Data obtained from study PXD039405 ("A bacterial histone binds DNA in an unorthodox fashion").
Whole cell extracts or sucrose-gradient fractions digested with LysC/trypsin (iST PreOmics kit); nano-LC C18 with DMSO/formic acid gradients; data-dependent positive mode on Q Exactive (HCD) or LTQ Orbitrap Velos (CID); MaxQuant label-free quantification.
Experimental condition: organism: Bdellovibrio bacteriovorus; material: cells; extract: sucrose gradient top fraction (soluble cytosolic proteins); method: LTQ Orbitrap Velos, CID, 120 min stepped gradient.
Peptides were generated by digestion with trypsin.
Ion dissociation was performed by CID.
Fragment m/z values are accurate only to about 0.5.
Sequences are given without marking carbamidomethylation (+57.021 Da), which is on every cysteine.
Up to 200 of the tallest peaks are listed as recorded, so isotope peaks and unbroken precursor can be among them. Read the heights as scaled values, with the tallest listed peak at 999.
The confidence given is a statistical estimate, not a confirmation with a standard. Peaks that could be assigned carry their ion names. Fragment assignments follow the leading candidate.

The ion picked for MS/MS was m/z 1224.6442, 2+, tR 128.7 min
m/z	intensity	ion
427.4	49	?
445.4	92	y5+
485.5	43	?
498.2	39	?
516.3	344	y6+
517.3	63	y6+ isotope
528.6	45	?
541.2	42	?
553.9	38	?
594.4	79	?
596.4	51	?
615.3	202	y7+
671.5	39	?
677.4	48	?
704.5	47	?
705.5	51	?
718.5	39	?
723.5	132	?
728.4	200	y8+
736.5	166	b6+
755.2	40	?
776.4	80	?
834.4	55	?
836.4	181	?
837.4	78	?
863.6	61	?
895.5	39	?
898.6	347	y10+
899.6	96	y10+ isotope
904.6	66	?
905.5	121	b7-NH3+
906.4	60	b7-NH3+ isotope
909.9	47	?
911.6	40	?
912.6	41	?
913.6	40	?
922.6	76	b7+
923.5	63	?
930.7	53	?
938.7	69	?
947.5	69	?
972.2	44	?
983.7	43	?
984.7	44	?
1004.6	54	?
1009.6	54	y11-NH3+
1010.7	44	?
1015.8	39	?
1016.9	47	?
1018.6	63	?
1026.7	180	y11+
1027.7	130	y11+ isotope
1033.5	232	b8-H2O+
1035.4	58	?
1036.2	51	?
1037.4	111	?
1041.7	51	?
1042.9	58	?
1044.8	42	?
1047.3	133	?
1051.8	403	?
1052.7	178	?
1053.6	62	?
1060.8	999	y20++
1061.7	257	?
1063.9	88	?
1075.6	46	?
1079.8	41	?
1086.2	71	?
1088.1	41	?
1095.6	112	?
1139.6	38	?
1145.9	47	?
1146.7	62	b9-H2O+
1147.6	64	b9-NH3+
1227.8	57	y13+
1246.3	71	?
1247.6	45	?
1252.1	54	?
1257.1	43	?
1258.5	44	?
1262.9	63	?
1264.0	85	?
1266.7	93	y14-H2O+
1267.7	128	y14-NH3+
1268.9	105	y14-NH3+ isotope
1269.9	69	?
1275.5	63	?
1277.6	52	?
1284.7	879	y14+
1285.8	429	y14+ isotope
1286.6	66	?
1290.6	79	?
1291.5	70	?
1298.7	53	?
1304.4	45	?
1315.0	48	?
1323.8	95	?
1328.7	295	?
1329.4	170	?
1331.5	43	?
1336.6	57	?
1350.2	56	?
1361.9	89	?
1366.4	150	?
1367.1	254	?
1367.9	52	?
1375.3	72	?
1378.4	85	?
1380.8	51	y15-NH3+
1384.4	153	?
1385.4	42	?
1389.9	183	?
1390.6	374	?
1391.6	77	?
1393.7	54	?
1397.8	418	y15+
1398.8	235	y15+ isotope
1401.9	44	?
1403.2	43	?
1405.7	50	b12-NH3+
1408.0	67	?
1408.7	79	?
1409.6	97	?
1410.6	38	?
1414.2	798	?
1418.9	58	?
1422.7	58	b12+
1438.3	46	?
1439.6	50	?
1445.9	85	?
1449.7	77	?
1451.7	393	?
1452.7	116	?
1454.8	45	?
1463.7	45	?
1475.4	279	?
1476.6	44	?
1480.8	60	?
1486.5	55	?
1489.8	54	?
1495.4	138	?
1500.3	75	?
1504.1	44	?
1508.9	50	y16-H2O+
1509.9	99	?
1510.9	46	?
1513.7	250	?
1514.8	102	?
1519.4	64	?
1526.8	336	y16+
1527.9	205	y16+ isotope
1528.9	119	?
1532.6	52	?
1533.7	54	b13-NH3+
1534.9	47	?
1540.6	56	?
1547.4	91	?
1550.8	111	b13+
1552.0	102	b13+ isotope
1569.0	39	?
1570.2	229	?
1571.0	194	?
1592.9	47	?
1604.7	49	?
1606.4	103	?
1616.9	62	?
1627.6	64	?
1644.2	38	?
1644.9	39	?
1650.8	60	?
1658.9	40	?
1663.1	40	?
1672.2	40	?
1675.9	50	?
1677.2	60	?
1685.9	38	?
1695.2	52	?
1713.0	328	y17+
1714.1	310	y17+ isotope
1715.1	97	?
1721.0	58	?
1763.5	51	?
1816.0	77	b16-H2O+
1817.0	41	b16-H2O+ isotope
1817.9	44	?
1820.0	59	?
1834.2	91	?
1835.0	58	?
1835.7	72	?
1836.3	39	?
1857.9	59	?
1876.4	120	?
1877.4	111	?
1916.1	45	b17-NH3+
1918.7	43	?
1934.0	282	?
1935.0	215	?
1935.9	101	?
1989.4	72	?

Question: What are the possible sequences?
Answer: SIQPFYWEIGNSQGLLVAGSPGK (0.90)

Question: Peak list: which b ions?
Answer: b6, b7, b12 and b13.

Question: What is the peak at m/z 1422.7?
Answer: The peak at m/z 1422.7 is the ion b12+, which here means the first 12 residues (SIQPFYWEIGNS), charge 1+.